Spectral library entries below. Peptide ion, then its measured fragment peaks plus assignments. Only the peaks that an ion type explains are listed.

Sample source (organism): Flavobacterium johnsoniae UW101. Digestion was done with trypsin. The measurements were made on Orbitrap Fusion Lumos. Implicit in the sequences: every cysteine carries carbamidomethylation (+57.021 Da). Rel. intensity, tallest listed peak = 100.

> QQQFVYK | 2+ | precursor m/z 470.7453
101.07; 22 a1
120.08; 10 imm(F)
129.10; 61 y1-18
130.09; 31 y1-17
136.07; 50 imm(Y)
147.11; 70 y1
239.11; 22 b2-18
240.10; 40 b2-17
247.14; 9 internal FV
257.12; 10 b2
276.13; 6 internal QF
292.16; 14 y2-18
293.15; 5 y2-17
310.17; 100 y2
367.17; 18 b3-18
368.15; 36 b3-17
375.20; 10 internal QFV
409.24; 27 y3
461.74; 30 p-18^2
514.24; 40 b4-18
556.31; 23 y4
613.31; 37 b5-18
667.34; 17 y5-17
684.37; 16 y5
776.37; 8 b6-18
795.40; 8 y6-17
Chance of being right: 99%

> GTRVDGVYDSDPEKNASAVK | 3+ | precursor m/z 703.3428
246.18; 10 y2
414.24; 13 b4
472.26; 55 y9^2
529.27; 71 b5
586.29; 18 b6
589.33; 17 y6
657.36; 14 a7
685.36; 47 b7
717.42; 19 y7
820.43; 8 a8
846.46; 20 y8
848.42; 18 b8
943.52; 34 y9
963.45; 49 b9
1050.48; 11 b10
1165.51; 100 b11
1391.60; 14 b13
Chance of being right: 99%

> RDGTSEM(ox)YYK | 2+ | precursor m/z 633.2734
129.10; 16 y1-18
130.09; 9 y1-17
136.07; 44 imm(Y)
147.11; 19 y1
272.13; 7 b2
310.17; 12 y2
473.23; 8 y3
601.27; 100 p-64^2
646.28; 15 b6
729.31; 10 b7-64
793.31; 19 b7
892.38; 24 b8-64
956.37; 15 b8
1055.43; 9 b9-64
1119.44; 9 b9
Chance of being right: 99%